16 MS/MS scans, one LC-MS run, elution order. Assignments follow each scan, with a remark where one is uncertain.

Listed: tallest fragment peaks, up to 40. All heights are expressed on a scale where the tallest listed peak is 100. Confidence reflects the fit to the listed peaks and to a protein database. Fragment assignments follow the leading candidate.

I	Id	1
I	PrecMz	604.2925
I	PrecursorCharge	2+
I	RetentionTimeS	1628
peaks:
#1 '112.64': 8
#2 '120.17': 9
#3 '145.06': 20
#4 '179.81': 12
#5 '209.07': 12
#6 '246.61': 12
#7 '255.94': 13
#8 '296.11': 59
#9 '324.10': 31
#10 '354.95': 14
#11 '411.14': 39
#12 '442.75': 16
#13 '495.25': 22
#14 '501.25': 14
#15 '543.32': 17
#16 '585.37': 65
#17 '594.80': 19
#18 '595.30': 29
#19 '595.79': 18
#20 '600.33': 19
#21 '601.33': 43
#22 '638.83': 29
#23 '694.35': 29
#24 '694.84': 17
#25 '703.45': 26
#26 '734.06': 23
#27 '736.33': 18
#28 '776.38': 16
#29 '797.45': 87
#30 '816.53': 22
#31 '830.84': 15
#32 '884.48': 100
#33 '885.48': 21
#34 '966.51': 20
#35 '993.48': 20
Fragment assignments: y5 (585.37), y7 +PD (797.45), y8 +S (884.48), b2 +C(cam)Y (324.10), b3 +S (411.14), a2 (296.11), precursor-NH3++ (595.79)
First choice: C(cam)YSPDPVTIR
Estimated probability: 90%
Bonds covered: 3 of 9; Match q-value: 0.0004

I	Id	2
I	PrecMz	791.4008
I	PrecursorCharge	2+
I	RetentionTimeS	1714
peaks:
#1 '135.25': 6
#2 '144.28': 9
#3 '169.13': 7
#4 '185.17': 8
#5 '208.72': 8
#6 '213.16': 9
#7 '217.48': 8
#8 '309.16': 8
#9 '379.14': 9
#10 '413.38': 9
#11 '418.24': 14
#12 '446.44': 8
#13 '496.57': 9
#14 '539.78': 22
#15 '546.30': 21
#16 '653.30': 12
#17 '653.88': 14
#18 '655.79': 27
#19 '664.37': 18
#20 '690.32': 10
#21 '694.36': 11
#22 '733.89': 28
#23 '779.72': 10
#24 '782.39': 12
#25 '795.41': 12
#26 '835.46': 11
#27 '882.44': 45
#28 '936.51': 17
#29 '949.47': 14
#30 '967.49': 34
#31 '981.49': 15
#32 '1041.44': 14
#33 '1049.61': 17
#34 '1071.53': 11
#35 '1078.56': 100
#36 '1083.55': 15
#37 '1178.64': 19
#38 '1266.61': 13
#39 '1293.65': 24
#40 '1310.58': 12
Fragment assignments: y8 (835.46), y8++ (418.24), y9 +T (936.51), y10 +L (1049.61), y11 +E (1178.64), y12++ +K (653.88), y13++ +C(cam) (733.89), precursor-H2O++ (782.39)
First choice: DC(cam)KELTTQFAAVAK
Estimated probability: 90%
Bonds covered: 6 of 13; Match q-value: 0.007

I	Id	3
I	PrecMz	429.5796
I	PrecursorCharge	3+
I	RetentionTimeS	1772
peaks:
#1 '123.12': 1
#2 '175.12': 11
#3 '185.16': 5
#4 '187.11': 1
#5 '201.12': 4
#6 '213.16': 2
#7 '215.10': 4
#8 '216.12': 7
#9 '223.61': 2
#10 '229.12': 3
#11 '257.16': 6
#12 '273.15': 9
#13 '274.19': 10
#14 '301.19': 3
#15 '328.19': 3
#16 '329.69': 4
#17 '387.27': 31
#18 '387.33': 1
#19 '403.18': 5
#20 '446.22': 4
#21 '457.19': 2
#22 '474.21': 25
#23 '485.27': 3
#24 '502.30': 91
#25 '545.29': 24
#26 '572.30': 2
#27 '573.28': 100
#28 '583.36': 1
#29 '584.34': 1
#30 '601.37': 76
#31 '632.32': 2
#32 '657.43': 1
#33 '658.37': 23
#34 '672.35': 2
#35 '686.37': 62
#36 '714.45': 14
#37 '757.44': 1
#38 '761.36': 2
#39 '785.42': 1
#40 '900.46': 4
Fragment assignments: y1 +R (175.12), y2 +V (274.19), y3 +I (387.27), y4 +D (502.30), y5 +V (601.37), y5++ (301.19), y6 +I (714.45), b3 +MRD (403.18), b4 +A (474.21), b5 +V (573.28), b6 +I (686.37), b8 +VD (900.46), y2-NH3 (257.16), y4-NH3 (485.27), y5-H2O (583.36), y5-NH3 (584.34), b4-NH3 (457.19), a4 (446.22), a5 (545.29), a6 (658.37), internal-VI-CO (185.16), internal-VD-CO (187.11), internal-DI-CO (201.12), internal-VI (213.16), internal-VD (215.10), internal-DI (229.12), internal-IVD (328.19)
First choice: MRDAVIVDIVR
Estimated probability: 99%
Bonds covered: 8 of 10; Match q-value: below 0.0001

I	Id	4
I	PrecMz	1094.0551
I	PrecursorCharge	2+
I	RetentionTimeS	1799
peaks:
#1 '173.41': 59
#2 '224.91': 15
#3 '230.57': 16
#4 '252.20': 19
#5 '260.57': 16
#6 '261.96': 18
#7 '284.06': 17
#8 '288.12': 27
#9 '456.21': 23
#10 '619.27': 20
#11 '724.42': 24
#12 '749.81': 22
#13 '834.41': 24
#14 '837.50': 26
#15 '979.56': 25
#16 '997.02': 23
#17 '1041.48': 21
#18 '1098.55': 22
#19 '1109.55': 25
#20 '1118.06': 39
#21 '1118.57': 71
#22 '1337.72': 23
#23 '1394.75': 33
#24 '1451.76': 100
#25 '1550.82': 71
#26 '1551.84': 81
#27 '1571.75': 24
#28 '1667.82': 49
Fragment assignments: y7 (724.42), y8 +L (837.50), y10 +AA (979.56), y14 (1337.72), y15 +G (1394.75), y16 +G (1451.76), y17 +V (1550.82), b3 +SEA (288.12), b6-H2O (619.27)
First choice: SEAYSVVGGGDSVAALHQAGLAK
Estimated probability: 90%
Bonds covered: 8 of 22; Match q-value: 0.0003

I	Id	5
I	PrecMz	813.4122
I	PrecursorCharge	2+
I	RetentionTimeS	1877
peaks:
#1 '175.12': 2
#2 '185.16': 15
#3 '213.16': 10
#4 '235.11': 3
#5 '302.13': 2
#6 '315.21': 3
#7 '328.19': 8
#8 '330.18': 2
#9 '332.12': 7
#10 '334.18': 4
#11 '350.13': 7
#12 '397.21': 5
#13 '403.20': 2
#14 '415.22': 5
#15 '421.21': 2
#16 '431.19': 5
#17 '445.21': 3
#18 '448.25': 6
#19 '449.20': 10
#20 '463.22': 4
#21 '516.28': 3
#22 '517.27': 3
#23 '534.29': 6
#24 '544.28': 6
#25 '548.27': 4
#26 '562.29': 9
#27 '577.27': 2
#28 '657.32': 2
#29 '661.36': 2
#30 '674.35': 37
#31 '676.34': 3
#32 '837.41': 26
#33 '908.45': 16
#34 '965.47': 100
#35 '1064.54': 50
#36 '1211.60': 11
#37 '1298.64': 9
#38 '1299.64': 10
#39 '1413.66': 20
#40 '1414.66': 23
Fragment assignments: y1 +R (175.12), y4 +SSV (448.25), y6 +PE (674.35), y7 +Y (837.41), y8 +A (908.45), y9 +G (965.47), y10 +V (1064.54), y11 +F (1211.60), y12 +S (1298.64), y13 +D (1413.66), b2 +IV (213.16), b3 +D (328.19), b4 +S (415.22), b5 +F (562.29), b6 +V (661.36), y6-NH3 (657.32), b4-H2O (397.21), b5-H2O (544.28), a2 (185.16), a5 (534.29), internal-SF (235.11), internal-VDS (302.13), internal-DSF-H2O (332.12), internal-SFV (334.18), internal-DSF (350.13), internal-VDSF (449.20), y12 M+1 (1299.64), y13 M+1 (1414.66)
First choice: IVDSFVGAYPESSVR
Estimated probability: 99%
Bonds covered: 10 of 14; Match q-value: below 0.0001

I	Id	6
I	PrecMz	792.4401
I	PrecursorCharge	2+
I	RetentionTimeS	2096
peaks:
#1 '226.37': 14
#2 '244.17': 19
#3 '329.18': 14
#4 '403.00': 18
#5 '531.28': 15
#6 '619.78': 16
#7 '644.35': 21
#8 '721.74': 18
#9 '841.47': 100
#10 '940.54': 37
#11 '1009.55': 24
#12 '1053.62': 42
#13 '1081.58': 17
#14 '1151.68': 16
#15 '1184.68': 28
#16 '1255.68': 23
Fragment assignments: y7 (841.47), y8 +V (940.54), y9 +L (1053.62), y11 +AM (1255.68), b3 +TNL (329.18), b6 +AML (644.35)
First choice: TNLAMLVPTRPGWK
Estimated probability: 90%
Bonds covered: 4 of 13; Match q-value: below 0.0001

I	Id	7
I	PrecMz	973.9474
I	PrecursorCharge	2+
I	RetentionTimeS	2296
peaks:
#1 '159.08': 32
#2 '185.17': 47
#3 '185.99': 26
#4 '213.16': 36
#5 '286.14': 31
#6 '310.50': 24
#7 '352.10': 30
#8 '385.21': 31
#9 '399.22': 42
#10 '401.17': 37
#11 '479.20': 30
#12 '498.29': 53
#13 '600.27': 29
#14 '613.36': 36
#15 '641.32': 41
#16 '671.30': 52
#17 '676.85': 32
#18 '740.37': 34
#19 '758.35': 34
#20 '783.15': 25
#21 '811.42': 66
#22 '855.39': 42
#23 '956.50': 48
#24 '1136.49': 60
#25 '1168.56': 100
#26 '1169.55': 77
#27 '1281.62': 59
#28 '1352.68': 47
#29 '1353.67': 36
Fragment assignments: y11 (1136.49), b2 +VI (213.16), b4 +EG (399.22), b5 +V (498.29), b8 +DPT (811.42), b11 +PME (1168.56), b12 +L (1281.62), b13 +A (1352.68), a2 (185.17), internal-SA (159.08), internal-EGV (286.14), internal-EGVD (401.17)
First choice: VIEGVDPTPMELAESSSAD
Estimated probability: 90%
Bonds covered: 7 of 18; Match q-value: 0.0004

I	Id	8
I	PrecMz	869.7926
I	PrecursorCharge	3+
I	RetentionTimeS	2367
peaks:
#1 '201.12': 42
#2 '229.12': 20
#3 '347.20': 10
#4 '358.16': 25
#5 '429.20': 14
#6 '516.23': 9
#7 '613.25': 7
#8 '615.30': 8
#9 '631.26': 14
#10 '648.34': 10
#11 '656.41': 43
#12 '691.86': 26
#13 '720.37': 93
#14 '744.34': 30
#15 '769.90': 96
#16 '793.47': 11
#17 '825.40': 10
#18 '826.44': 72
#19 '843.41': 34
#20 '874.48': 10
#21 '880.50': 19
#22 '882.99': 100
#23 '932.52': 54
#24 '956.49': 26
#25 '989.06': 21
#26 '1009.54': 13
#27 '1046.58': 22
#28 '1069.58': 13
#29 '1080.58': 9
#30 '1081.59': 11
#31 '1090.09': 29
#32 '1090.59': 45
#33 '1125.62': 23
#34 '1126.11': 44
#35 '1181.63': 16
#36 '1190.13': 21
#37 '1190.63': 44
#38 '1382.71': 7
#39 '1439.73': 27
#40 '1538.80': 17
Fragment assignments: y3 +ATR (347.20), y6 +PVI (656.41), y7 +H (793.47), y8 +S (880.50), y9 +E (1009.54), y10 +A (1080.58), y11 +T (1181.63), y12++ +N (648.34), y13 +S (1382.71), y13++ (691.86), y14 +G (1439.73), y14++ (720.37), y15 +V (1538.80), y15++ (769.90), y16++ +I (826.44), y17++ +L (882.99), y18++ +V (932.52), y19++ +L (989.06), y20++ +D (1046.58), y21++ +S (1090.09), y22++ +A (1125.62), y23++ +E (1190.13), b2 +DI (229.12), b3 +E (358.16), b4 +A (429.20), b5 +S (516.23), b6 +D (631.26), b7 +L (744.34), b8 +V (843.41), b9 +L (956.49), b10 +I (1069.58), y17-NH3++ (874.48), y21-NH3++ (1081.59), b6-H2O (613.25), b8-H2O (825.40), a2 (201.12), y21++ M+1 (1090.59), y22++ M+1 (1126.11), y23++ M+1 (1190.63)
First choice: DIEASDLVLIVGSNTAESHPVIATR
Estimated probability: 99%
Bonds covered: 19 of 24; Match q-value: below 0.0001

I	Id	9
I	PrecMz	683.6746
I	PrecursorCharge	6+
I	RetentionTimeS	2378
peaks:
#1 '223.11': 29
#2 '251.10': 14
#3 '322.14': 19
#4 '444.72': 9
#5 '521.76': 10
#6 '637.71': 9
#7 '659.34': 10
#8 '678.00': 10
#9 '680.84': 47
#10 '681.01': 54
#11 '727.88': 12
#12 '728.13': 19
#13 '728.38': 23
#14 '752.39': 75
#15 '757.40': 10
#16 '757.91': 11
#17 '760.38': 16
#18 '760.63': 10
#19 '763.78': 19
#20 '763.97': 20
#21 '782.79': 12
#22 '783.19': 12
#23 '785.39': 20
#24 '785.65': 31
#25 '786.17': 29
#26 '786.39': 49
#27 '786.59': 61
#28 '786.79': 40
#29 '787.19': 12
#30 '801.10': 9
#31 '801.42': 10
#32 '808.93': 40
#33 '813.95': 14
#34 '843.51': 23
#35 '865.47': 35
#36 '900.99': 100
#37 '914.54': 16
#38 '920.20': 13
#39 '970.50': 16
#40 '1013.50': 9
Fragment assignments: y8 (843.51), y9 +A (914.54), y13++ (757.40), y14++ +I (813.95), b9++ (444.72), b11-H2O++ (521.76), precursor-NH3^6 (680.84), precursor-NH3^6 M+1 (681.01), y13++ M+1 (757.91)
First choice: GIIHHADGSATEFEMTHTLSPTHIEWFHAGSALNIIR
Estimated probability: 60%

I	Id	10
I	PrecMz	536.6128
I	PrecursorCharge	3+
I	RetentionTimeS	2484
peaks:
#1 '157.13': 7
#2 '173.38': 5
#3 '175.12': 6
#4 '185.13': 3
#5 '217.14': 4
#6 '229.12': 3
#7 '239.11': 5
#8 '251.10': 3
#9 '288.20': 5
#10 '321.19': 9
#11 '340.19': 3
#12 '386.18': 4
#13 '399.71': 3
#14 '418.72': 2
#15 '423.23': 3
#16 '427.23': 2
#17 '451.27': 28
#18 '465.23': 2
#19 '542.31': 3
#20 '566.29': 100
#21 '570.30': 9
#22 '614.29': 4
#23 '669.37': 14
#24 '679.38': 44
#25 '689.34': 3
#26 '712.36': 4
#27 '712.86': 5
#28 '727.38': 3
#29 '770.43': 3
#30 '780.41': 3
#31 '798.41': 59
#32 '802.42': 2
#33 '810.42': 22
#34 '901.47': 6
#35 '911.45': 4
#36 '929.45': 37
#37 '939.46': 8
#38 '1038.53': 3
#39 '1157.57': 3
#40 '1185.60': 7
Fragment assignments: y1 +R (175.12), y2 +L (288.20), y3 +Y (451.27), y4 +D (566.29), y5 +I (679.38), y5++ (340.19), y6 +M (810.42), y7 +E (939.46), y8 +V (1038.53), y9 +F (1185.60), y11++ +TH (712.36), b2 +AL (185.13), b4 +TH (423.23), b5 +F (570.30), b6 +V (669.37), b7 +E (798.41), b7++ (399.71), b8 +M (929.45), b8++ (465.23), b10 +ID (1157.57), b7-H2O (780.41), b8-H2O (911.45), a2 (157.13), a5 (542.31), internal-VE (229.12), internal-TH (239.11), internal-THF (386.18), y11++ M+1 (712.86)
First choice: ALTHFVEMIDYLR
Estimated probability: 99%
Bonds covered: 10 of 12; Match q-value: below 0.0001

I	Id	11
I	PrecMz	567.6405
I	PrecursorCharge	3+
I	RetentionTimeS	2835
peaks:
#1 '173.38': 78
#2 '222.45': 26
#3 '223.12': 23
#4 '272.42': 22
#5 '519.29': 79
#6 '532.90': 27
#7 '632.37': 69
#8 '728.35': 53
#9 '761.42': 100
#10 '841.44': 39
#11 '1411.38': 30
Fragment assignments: y5 (519.29), y6 +L (632.37), y7 +E (761.42), b7 (728.35), b8 +L (841.44)
First choice: AADELVELVELSSGLR
Estimated probability: 90%
Bonds covered: 5 of 15; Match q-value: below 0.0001

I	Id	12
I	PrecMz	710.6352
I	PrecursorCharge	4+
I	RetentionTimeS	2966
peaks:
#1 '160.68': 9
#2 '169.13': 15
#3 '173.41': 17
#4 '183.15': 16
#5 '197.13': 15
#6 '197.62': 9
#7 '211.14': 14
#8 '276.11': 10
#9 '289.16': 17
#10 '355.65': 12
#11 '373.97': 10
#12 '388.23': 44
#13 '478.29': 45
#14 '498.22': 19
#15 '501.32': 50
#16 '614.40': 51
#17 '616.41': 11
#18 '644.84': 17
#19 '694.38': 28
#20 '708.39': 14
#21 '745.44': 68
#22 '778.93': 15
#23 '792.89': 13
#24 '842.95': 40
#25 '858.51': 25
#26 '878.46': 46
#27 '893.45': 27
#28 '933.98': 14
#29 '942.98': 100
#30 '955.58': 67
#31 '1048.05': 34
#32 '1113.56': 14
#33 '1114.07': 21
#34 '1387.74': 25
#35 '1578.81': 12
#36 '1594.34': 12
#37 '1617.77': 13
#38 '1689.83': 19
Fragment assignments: y3 +GGR (289.16), y4 +V (388.23), y5 +I (501.32), y6 +L (614.40), y7 +M (745.44), y9 +PL (955.58), y9++ (478.29), b2 +VP (197.13), b7 (708.39), b13++ (644.84), b14 +V (1387.74), b14++ (694.38), b17++ +PAE (842.95), b18++ +A (878.46), b19++ +E (942.98), b21++ +PL (1048.05), b22++ +M (1113.56), b19-H2O++ (933.98), a2 (169.13), internal-PL-CO (183.15), internal-PL (211.14), internal-PAEAE (498.22), b22++ M+1 (1114.07)
First choice: VPPTLEAPAFAHGVPAEAEPLMLIVGGR
Estimated probability: 90%
Bonds covered: 12 of 27; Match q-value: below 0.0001

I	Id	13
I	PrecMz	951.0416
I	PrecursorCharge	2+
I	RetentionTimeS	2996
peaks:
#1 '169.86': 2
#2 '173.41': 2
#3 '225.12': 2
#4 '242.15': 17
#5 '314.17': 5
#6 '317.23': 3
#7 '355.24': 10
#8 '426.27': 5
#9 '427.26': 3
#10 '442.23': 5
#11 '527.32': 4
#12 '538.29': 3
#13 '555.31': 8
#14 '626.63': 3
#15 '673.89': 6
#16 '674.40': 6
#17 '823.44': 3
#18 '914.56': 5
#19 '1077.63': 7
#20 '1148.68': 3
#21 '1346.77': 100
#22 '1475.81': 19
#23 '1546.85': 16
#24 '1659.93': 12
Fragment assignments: y8 (914.56), y9 +Y (1077.63), y10 +A (1148.68), y12 +PT (1346.77), y12++ (673.89), y13 +E (1475.81), y14 +A (1546.85), y15 +L (1659.93), b2 +LQ (242.15), b3 +L (355.24), b4 +A (426.27), b5 +E (555.31), b2-NH3 (225.12), b5-NH3 (538.29), a5 (527.32), internal-LAE (314.17), internal-ELAL (427.26), internal-QLAE (442.23)
First choice: LQLAEPTAYSELALLLR
Estimated probability: 90%
Bonds covered: 7 of 16; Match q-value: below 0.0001

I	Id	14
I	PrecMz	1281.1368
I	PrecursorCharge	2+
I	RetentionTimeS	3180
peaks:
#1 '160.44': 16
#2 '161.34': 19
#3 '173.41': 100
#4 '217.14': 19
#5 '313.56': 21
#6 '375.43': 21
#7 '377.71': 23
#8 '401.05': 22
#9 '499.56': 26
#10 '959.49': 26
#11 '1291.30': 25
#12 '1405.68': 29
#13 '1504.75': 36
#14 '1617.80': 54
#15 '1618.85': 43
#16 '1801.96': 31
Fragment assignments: y13 (1405.68), y14 +V (1504.75), y15 +L (1617.80), y17 +AI (1801.96)
First choice: AIDSC(cam)NVAILVVDATTGVTGWDQR
Estimated probability: 60%

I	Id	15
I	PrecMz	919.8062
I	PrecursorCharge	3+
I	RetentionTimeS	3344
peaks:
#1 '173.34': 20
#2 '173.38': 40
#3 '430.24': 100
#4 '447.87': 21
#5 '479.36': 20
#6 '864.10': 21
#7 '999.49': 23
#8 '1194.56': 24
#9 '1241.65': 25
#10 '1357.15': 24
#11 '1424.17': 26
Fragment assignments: y4 (430.24), y12 (1241.65), b10 (999.49)
First choice: SC(cam)TPAQVALAWLFAQGDDIVAIPGTR
Estimated probability: 60%

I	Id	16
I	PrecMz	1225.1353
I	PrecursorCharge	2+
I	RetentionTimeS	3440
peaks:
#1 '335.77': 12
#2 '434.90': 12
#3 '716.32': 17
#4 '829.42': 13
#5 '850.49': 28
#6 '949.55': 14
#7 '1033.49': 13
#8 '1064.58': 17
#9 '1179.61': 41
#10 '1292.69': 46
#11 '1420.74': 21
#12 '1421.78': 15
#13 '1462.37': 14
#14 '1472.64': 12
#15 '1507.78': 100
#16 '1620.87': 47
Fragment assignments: y7 (850.49), y8 +V (949.55), y9 +D (1064.58), y10 +D (1179.61), y11 +L (1292.69), y12 +Q (1420.74), y13 +S (1507.78), y14 +L (1620.87), b7 (716.32), b8 +L (829.42)
First choice: MLAGIDDLLSQLDDVSFSQLLR
Estimated probability: 90%
Bonds covered: 9 of 21; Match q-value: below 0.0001

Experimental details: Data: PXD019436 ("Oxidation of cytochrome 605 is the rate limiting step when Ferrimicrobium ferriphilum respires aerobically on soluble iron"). Species of origin: Ferrimicrobium acidiphilum DSM 19497. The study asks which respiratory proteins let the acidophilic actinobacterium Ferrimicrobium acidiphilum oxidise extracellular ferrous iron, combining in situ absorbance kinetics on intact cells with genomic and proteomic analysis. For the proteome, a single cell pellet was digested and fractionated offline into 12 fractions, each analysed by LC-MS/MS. Sample conditions: strain: DSM 19497; material: cells. Cleavage enzyme: trypsin. These are HCD spectra acquired on Orbitrap Fusion.